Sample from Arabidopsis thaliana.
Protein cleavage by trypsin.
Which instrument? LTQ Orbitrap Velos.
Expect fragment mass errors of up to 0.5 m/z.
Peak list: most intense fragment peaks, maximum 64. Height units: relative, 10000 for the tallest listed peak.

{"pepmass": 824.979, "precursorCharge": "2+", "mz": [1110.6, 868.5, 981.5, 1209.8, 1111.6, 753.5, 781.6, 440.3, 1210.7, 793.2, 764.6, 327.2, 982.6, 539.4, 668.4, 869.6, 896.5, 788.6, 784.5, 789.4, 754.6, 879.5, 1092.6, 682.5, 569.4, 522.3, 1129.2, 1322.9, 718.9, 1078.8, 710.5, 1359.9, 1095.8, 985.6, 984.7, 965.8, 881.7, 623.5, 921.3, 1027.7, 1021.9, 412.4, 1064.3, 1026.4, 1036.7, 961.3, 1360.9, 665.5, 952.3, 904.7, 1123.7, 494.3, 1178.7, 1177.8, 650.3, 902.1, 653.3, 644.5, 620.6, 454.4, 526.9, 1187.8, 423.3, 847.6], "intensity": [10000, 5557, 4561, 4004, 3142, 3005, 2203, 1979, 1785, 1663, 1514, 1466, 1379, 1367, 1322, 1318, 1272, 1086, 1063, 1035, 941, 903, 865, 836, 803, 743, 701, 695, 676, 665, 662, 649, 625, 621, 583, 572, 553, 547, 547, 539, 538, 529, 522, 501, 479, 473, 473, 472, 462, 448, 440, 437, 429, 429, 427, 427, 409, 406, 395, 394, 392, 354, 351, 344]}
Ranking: {"LVNLVEIDPLAS[+27.9949]IPK": "70%"}
Fragment ions: b3 = 327.2; a4 = 412.4; b4-NH3 = 423.3; b4 = 440.3; b5-NH3 = 522.3; b5 = 539.4; b6-H2O = 650.3; b6 = 668.4; y13(2+) = 718.9; y7 = 753.5; y7 13C = 754.6; b7-NH3 = 764.6; b7 = 781.6; y8 = 868.5; y8 13C = 869.6; b8-NH3 = 879.5; b8 = 896.5; y9 = 981.5; y9 13C = 982.6; y10-H2O = 1092.6; y10 = 1110.6; y10 13C = 1111.6; b11 = 1177.8; y11 = 1209.8; y11 13C = 1210.7; y12 = 1322.9